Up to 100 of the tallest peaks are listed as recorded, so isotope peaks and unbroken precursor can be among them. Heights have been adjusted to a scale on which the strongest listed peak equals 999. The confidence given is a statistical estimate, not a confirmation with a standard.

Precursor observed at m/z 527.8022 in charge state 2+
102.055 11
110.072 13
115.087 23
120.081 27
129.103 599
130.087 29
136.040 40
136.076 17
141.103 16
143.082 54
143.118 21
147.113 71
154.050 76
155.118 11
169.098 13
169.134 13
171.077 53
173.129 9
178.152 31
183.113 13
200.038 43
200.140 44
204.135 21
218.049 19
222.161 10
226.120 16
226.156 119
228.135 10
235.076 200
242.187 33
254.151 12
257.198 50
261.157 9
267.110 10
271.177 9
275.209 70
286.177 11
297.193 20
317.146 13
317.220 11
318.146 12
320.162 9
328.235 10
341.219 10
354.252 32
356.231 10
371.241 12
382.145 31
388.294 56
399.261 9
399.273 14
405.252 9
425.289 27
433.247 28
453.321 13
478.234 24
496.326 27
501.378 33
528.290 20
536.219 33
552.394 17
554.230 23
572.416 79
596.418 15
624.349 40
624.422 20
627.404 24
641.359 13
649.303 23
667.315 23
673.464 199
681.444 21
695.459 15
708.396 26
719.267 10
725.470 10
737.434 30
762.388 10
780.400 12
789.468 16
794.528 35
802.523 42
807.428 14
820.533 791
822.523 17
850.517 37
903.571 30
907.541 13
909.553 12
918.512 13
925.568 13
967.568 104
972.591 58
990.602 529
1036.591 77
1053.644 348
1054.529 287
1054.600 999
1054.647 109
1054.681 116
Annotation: {"147.113": "y1", "275.209": "y2", "388.294": "y3", "501.378": "y4", "572.416": "y5", "673.464": "y6", "820.533": "y7", "967.568": "y8", "235.076": "b2", "382.145": "b3", "554.230": "b5", "667.315": "b6", "780.400": "b7", "129.103": "y1-H2O", "130.087": "y1-NH3", "257.198": "y2-H2O", "802.523": "y7-H2O", "903.571": "y8-CH4SO", "171.077": "b2-CH4SO", "318.146": "b3-CH4SO", "536.219": "b5-H2O", "649.303": "b6-H2O", "762.388": "b7-H2O", "1054.600": "p", "286.177": "internal-TAI", "320.162": "internal-FTA", "399.261": "internal-TAIL", "433.247": "internal-FTAI", "120.081": "imm(F)"}
Top hit: SM(+15.99)FTAILKK, probability 0.99
Calculated mass: 1053.5893 Da | Error: +0.6 ppm | Cleavages seen: 8 of 8 | Organism: Homo sapiens | Stretches of unproven order: none

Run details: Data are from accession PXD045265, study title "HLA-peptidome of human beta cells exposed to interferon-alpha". This one is from Homo sapiens. Conditions of this sample: strain: ECN90 beta-cell line; material: pancreatic beta cells; treatment: interferon-alpha; fraction: odd HPLC fractions pool. Proteolytic digestion was not part of the sample preparation. What were the spectra measured on? Q Exactive HF.